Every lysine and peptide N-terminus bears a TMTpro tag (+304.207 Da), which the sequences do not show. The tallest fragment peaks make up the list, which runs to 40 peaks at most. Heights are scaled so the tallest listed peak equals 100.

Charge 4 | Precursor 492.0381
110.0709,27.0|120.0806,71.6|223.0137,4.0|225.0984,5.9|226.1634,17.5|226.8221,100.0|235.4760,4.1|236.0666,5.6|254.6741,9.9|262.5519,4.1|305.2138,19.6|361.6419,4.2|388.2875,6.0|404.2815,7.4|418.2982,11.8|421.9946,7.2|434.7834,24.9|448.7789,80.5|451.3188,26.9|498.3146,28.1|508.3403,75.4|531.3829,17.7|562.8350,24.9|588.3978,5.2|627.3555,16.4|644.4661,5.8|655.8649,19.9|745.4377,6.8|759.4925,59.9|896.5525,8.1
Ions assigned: Imm-H at 110.07 | Imm-F at 120.08 | y1++ at 226.16 | y2++ at 254.67 | tag ion at 305.21 | b1+ at 418.30 | b5++ at 448.78 | y1+ at 451.32 | b6++ at 498.31 | y2+ at 508.34 | b2+ at 531.38 | b7++ at 562.84 | b8++ at 627.36 | b3+ at 644.47 | b9++ at 655.86 | b4+ at 759.49 | b5+ at 896.55
What it could be:
- LLIDHVEEGFGK | very high
Mods: only the fixed ones
Molecular formula: C78[13C]14H147N17[15N]4O25
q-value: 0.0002
Source protein: Uncharacterized protein (Bd2852, Q6MJC8)
Stretches of unproven order: none

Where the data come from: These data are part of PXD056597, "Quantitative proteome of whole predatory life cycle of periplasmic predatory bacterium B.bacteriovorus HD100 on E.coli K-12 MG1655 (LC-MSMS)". Sample from Bdellovibrio bacteriovorus HD100. Sample conditions: strain: HD100 and K-12 MG1655; material: cell pellet; genotype: wild type; medium: Ca/HEPES buffer. Enzymatic digestion was performed using trypsin. Spectra from Orbitrap Fusion Lumos.